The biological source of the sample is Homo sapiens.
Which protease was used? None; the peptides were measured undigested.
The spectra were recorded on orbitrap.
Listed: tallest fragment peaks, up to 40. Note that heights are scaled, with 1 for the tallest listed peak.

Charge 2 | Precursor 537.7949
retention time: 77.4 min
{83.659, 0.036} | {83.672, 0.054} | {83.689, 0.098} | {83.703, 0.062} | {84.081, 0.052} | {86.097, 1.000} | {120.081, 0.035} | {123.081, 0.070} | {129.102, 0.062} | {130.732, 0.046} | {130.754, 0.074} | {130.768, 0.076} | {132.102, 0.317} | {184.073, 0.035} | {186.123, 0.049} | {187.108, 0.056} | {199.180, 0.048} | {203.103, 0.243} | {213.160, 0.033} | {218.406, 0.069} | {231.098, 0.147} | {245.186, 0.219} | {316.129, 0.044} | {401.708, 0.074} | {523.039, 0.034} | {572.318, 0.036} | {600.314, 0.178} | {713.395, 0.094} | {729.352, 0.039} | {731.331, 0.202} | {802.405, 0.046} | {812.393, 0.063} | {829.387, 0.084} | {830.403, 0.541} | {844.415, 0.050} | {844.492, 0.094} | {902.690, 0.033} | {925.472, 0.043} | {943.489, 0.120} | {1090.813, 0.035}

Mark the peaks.
132.102 [y1 +I] | 245.186 [y2 +L] | 844.492 [y7] | 231.098 [b2 +TE] | 731.331 [b6] | 830.403 [b7 +V] | 943.489 [b8 +L] | 812.393 [b7-H2O] | 925.472 [b8-H2O] | 203.103 [a2] | 802.405 [a7] | 186.123 [int. GK] | 213.160 [int. VL] | 316.129 [int. WE] | 84.081 [imm(K-NH3)] | 86.097 [imm(L/I)]

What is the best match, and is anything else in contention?
TEGKWEVLI
Estimated probability: 99%

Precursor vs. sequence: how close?
Taking 537.7951 as the calculated m/z, the error equals -0.4 ppm.

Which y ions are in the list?
y1, y2 and y7.

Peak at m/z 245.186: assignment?
It is y2 at m/z 245.186: the last 2 residues (LI), charge 1+.

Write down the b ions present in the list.
b2, b6, b7 and b8.